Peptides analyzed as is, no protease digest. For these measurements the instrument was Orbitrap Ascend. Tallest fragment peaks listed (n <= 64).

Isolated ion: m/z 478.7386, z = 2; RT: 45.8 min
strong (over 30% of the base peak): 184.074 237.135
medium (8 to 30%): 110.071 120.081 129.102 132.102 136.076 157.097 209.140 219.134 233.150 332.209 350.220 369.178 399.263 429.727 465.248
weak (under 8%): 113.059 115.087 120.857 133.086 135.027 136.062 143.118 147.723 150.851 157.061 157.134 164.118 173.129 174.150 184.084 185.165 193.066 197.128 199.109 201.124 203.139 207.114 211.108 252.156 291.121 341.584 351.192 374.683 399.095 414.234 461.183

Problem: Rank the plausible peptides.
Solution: HVIDTGDSL
Probability: 0.98

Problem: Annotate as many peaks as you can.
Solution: 110.071 imm(H), 132.102 y1, 201.124 y2-H2O, 209.140 a2, 219.134 y2, 237.135 b2, 332.209 b3-H2O, 350.220 b3, 465.248 b4

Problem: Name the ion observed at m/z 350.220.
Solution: m/z 350.220 is identified as b3, representing the first 3 residues (HVI), charge 1+.

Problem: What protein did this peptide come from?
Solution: Vascular endothelial growth factor receptor 3 (FLT4, P35916), residues 39 to 47.